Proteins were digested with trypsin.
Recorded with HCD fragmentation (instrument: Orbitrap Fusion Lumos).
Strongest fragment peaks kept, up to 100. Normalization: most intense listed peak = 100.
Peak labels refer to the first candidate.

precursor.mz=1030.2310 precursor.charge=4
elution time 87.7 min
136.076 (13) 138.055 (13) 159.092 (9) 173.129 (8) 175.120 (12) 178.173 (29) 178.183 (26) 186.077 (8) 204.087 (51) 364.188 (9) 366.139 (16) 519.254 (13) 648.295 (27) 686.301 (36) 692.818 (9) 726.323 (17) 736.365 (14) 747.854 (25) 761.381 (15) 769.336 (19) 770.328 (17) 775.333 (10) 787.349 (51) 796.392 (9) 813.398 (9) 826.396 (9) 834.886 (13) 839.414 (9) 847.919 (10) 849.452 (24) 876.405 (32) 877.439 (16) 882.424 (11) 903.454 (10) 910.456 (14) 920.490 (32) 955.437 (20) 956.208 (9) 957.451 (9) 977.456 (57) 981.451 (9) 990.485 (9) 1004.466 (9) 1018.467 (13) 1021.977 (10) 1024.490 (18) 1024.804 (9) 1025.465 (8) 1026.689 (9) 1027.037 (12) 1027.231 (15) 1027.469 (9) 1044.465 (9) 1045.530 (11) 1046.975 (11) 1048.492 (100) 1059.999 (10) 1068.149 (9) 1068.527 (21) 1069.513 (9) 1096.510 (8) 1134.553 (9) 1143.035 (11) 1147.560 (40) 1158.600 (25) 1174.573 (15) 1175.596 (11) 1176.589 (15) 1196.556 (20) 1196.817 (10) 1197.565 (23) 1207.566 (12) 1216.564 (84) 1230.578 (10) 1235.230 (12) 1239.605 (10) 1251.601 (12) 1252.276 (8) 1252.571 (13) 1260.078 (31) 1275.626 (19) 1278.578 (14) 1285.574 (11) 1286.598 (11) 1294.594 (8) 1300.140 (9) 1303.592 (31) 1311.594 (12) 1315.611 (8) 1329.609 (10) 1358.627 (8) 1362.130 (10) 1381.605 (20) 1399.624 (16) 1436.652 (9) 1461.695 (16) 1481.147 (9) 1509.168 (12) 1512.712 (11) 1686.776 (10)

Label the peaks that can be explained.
{"y1": 175.120, "y4": 519.254, "y5": 648.295, "y6": 761.381, "y7": 876.405, "y8": 977.456, "y9": 1048.492, "y10": 1147.560, "y11": 1275.626, "y12": 1461.695, "y17++": 1046.975, "y20++": 1216.564, "y21++": 1260.078, "y22++": 1303.592, "b6": 686.301, "b7": 787.349, "b9": 955.437, "b10": 1068.527, "b11": 1197.565, "b13": 1399.624, "b14": 1512.712, "b16": 1686.776, "y20-H2O++": 1207.566, "b7-H2O": 769.336, "b7-NH3": 770.328, "b12-H2O": 1294.594, "b13-H2O": 1381.605, "imm W": 159.092}

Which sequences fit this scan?
IEENAETPALEDSLSSPLESQQQC[Carbamidomethyl]WQVATDIENTER, probability 0.99

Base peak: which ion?
The identity of the m/z 1048.492 peak is y9: the last 9 residues (ATDIENTER), charge 1+.